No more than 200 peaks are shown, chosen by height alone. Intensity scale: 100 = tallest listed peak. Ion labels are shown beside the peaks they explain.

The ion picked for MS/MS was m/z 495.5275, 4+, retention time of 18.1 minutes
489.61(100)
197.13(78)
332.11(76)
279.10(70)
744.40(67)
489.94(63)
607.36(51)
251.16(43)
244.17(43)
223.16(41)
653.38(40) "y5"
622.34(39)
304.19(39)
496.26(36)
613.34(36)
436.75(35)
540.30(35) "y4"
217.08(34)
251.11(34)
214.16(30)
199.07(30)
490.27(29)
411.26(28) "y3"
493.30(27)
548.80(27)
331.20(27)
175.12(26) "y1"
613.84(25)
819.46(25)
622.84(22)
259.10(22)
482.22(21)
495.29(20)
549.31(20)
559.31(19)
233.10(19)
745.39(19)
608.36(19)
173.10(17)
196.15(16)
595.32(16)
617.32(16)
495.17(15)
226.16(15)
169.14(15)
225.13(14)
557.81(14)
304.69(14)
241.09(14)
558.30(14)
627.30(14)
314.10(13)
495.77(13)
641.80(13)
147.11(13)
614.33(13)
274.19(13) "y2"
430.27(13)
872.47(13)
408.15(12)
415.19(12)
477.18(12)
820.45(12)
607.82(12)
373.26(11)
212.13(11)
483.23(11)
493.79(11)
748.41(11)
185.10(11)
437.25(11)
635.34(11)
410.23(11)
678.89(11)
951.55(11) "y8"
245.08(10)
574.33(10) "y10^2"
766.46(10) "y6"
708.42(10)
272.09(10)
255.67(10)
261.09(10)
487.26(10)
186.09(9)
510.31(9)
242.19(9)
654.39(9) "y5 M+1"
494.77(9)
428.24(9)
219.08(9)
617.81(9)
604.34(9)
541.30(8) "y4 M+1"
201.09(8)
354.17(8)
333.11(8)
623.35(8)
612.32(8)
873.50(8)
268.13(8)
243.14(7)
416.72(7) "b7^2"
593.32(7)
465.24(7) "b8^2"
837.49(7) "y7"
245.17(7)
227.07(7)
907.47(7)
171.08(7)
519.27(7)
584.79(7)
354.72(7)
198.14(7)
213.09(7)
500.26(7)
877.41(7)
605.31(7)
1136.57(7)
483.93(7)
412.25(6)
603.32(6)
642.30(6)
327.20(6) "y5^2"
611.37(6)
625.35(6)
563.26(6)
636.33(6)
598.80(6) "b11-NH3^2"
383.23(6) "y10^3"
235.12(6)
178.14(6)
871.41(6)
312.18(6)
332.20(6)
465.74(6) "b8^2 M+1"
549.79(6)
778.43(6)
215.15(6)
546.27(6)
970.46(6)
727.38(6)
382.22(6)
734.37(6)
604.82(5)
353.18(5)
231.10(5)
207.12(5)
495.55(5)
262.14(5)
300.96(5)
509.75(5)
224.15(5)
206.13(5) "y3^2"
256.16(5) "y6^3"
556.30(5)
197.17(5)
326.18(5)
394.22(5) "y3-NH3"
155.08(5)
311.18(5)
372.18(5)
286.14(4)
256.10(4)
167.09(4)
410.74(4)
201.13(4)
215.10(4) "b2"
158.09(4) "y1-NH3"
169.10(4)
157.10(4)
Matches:
1. VDSHHQKPVNAIIEHVR, 0.90
Modified residues: none | Theoretical neutral mass: 1978.0497 Da | Matched intensity: 10% | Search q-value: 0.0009 | Observed mass: 1978.081 Da

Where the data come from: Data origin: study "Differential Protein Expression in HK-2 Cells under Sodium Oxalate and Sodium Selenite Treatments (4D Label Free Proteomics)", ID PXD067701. Sample origin: Homo sapiens. The sample: strain: HK-2; material: cells. Digestion of the proteins employed trypsin. Fragmentation by HCD; spectra measured on Q Exactive.